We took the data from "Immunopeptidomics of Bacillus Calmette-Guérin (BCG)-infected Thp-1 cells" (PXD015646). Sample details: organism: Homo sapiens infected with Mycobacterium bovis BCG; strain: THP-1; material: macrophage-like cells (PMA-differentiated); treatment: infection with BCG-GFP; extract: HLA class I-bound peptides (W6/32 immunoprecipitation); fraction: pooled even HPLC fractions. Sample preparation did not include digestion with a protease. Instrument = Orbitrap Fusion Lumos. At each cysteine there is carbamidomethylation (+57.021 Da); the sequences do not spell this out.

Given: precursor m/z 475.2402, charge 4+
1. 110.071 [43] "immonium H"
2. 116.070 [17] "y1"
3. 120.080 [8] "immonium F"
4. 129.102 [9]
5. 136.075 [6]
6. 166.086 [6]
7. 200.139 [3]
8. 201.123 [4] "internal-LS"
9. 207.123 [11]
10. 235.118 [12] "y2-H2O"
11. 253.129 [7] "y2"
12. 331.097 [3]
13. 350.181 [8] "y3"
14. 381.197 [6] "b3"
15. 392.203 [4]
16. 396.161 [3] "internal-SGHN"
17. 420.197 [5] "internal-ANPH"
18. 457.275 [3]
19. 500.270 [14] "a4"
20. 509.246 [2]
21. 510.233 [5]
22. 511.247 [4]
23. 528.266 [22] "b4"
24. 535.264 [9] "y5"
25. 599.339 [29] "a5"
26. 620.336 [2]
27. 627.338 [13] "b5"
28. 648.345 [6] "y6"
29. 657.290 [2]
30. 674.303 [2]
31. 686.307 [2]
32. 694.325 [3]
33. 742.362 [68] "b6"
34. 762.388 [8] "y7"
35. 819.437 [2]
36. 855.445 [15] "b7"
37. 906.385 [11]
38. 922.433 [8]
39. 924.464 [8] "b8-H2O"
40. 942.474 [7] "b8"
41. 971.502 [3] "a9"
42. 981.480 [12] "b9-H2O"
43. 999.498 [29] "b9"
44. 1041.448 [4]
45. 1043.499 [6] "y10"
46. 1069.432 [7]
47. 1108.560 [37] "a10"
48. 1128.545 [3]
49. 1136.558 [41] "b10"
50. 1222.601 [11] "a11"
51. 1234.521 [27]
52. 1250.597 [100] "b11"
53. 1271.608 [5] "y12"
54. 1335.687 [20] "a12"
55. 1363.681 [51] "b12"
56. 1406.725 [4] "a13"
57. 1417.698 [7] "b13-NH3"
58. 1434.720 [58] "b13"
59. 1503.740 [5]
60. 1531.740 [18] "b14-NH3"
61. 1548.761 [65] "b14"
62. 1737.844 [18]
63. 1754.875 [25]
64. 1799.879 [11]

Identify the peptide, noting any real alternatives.
HRSFVDLSGHNLANPHP [almost certain]

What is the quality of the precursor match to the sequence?
The calculated m/z equals 475.2409; accordingly, the error equals -1.4 ppm.